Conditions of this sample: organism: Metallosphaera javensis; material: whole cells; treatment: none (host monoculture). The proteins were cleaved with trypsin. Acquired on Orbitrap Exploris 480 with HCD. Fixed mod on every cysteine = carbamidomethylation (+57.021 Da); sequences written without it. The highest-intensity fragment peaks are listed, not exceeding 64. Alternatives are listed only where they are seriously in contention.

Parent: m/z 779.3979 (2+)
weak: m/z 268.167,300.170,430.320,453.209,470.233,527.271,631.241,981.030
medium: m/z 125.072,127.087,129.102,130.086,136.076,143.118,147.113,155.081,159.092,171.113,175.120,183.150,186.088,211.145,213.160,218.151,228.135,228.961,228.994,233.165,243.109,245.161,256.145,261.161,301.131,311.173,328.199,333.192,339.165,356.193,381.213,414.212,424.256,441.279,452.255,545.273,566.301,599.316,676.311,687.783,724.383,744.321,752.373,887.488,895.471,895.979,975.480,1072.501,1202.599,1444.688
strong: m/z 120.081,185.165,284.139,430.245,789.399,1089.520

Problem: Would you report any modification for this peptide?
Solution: Nope.

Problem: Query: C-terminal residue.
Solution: It is lysine (K).

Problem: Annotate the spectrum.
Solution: y1 +K = 147.113, y2 +W = 333.192, y3 +P = 430.245, y4 +D = 545.273, y5 +M = 676.311, y6 +I = 789.399, y7 +W = 975.480, y8 +N = 1089.520, y9 +L = 1202.599, b2 +LG = 171.113, b3 +G = 228.135, b4 +Q = 356.193, y1-H2O = 129.102, y1-NH3 = 130.086, y8-NH3 = 1072.501, b4-NH3 = 339.165, b5-NH3 = 452.255, b7-NH3 = 752.373, a2 = 143.118, a4 = 328.199, int GQ = 186.088, int GGQ = 243.109, int PW-CO = 256.145, int PW = 284.139, int WI = 300.170, int NW = 301.131, int LNW = 414.212, imm. W = 159.092

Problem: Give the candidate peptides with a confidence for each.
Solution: LGGQLNWIMDPWK
Certainty: 99%

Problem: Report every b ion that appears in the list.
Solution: b2, b3 and b4.

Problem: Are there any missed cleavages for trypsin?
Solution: No, none.

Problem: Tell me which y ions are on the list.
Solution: y1, y2, y3, y4, y5, y6, y7, y8 and y9.

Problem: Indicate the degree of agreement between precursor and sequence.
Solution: The m/z should be 779.3978 in theory, so the error is +0.2 ppm.